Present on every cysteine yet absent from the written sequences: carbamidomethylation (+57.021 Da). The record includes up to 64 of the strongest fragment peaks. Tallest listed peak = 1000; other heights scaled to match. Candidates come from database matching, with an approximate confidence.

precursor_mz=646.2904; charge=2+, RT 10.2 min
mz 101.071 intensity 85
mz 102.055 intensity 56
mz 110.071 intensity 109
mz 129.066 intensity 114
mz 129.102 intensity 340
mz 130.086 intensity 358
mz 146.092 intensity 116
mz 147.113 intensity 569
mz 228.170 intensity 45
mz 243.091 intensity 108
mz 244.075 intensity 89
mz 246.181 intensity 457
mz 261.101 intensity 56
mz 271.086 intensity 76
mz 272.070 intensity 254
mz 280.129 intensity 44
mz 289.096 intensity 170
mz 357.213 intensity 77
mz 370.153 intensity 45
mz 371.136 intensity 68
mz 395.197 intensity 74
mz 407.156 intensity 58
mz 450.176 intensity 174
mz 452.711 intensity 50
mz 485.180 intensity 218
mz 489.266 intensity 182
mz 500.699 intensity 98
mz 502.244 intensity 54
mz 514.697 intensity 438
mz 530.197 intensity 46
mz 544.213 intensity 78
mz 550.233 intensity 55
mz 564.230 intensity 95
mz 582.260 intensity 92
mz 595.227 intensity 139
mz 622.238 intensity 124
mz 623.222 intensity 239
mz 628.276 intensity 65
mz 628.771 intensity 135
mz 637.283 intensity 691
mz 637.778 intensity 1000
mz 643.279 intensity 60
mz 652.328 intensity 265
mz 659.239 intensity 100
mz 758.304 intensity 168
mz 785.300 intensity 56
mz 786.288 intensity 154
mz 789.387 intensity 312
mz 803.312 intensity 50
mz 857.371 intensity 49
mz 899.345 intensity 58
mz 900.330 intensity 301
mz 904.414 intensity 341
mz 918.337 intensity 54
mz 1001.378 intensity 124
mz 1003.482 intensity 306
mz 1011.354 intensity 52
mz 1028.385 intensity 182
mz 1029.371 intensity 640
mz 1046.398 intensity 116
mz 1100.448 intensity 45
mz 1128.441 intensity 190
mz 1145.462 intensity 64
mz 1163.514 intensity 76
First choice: QCVDHYNEVK
Conf.: almost certain, 99%
Mass error: -0.0 ppm; Intensity explained: 85%; Protein: NADH dehydrogenase [ubiquinone] 1 alpha subcomplex subunit 10, mitochondrial (NDUFA10, O95299); Organism: Homo sapiens; Observed mass: 1290.566 Da; Order taken from the database: N7-E8
Annotation: y1 at 147.113, y2 at 246.181, y4 at 489.266, y5 at 652.328, y6 at 789.387, y6 2+ at 395.197, y7 at 904.414, y7 2+ at 452.711, y8 at 1003.482, y8 2+ at 502.244, y9 at 1163.514, y9 2+ at 582.260, b2 at 289.096, b6 at 803.312, b8 at 1046.398, b9 at 1145.462, y1-H2O at 129.102, y1-NH3 at 130.086, y2-H2O at 228.170, y3-H2O at 357.213, b2-H2O at 271.086, b2-NH3 at 272.070, b3-H2O at 370.153, b3-NH3 at 371.136, b4-H2O at 485.180, b5-H2O at 622.238, b5-NH3 at 623.222, b6-H2O at 785.300, b6-NH3 at 786.288, b7-H2O at 899.345, b7-NH3 at 900.330, b7-H2O 2+ at 450.176, b8-H2O at 1028.385, b8-NH3 at 1029.371, b8-H2O 2+ at 514.697, b9-NH3 at 1128.441, b9-H2O 2+ at 564.230, a1 at 101.071, a2 at 261.101, prec-H2O 2+ at 637.283, prec-NH3 2+ at 637.778, internal YNE at 407.156, internal DHYN at 530.197, internal HYNE at 544.213, immonium E at 102.055, immonium H at 110.071

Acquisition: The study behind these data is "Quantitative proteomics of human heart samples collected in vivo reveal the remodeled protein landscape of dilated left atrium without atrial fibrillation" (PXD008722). organism=Homo sapiens. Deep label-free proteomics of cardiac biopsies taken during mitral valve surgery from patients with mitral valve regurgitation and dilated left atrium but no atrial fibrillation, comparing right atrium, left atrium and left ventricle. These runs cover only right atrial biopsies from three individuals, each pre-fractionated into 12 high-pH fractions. The sample: material: right atrium biopsy; clinical group: mitral valve regurgitation; fraction: 8. For digestion, trypsin was used. These are HCD spectra acquired on Q Exactive.